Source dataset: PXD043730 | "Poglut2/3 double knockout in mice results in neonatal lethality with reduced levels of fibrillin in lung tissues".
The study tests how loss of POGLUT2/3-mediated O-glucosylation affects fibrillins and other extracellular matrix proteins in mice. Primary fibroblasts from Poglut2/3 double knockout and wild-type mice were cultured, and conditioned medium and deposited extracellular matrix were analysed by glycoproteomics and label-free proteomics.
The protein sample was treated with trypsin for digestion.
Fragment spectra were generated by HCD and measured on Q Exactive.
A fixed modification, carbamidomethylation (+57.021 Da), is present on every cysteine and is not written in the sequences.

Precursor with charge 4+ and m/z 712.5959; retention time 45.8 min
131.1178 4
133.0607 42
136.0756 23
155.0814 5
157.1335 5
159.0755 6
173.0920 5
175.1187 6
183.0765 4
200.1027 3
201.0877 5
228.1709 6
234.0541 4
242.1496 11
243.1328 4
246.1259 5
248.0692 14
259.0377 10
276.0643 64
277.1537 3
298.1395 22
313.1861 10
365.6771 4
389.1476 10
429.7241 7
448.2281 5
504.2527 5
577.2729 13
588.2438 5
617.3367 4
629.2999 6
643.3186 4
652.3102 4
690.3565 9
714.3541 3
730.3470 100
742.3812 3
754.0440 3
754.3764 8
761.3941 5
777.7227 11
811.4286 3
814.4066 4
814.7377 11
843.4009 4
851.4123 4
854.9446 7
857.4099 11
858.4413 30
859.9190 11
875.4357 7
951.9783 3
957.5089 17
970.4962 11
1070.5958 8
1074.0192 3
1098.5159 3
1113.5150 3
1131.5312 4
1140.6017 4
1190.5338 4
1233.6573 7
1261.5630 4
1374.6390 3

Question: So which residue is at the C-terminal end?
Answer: Arginine (R)

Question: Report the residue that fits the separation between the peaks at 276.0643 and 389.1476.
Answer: Gap 113.0833: leucine or isoleucine (L/I), residue mass 113.0841.

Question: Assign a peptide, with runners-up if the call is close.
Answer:
1. DCLQALEDGHSTSSIYLVKPENTNR (confidence 99%)

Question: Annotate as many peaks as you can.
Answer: y1 +R at 175.1187; y4 +NTN at 504.2527; y6 +PE at 730.3470; y6^2+ at 365.6771; y7 +K at 858.4413; y7^2+ at 429.7241; y8 +V at 957.5089; y9 +L at 1070.5958; y10 +Y at 1233.6573; y10^2+ at 617.3367; y14^2+ at 811.4286; y15^2+ +S at 854.9446; y17^2+ +GH at 951.9783; y19^2+ +ED at 1074.0192; y20^3+ +L at 754.0440; y21^3+ +A at 777.7227; b2 +DC at 276.0643; b3 +L at 389.1476; b5 +QA at 588.2438; a2 at 248.0692; internal-QA at 200.1027; internal-VK at 228.1709; internal-LQ at 242.1496; internal-LE at 243.1328; internal-IY at 277.1537; internal-LQA at 313.1861; imm. Y at 136.0756; y20^3+ isotope at 754.3764

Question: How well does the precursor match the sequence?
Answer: theoretical_mz=712.5949; error=+1.4 ppm.

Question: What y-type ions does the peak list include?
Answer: y1, y4, y6, y7, y8, y9, y10, y14, y15, y17, y19, y20 and y21.